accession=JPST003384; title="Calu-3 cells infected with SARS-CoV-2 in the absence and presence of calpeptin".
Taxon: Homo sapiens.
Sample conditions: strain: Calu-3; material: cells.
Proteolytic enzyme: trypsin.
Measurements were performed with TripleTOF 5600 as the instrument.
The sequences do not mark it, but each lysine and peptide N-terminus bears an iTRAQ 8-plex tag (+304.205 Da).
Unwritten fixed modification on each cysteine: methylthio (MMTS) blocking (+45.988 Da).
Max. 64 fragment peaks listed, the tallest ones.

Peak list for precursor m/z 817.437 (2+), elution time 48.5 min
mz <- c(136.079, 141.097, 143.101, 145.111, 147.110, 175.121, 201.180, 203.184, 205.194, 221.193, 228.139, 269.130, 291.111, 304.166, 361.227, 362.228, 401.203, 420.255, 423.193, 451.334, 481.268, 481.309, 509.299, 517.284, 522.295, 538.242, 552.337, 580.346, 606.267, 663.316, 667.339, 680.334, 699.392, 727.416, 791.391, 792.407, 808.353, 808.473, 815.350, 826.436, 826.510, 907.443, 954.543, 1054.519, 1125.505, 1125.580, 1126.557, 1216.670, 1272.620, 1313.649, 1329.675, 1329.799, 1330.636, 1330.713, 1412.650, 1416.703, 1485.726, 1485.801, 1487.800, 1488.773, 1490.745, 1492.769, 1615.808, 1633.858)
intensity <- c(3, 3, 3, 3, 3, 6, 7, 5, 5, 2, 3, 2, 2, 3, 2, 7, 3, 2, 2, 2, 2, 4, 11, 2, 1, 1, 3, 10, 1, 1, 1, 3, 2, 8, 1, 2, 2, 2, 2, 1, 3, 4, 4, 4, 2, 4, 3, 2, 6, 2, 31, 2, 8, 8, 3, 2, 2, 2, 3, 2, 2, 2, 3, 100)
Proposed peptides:
#1 GFAFVQYVNER 99%
Mods: only the fixed ones
Elemental formula: C69[13C]7H112N19[15N]O20
Matched intensity: 57%
Protein: Heterogeneous nuclear ribonucleoproteins C1/C2 (HNRNPC, P07910)
Residues: 51-61
Neutral mass: 1632.859 Da
Labelled peaks:
- 175.121: y1
- 304.166: y2
- 362.228: b1
- 481.309: a2
- 509.299: b2
- 552.337: a3
- 580.346: b3
- 663.316: y5-17
- 680.334: y5
- 727.416: b4
- 808.473: b5-18
- 954.543: b6
- 1054.519: y8
- 1125.580: y9
- 1216.670: b8
- 1272.620: y10
- 1330.713: b9
- 1633.858: precursor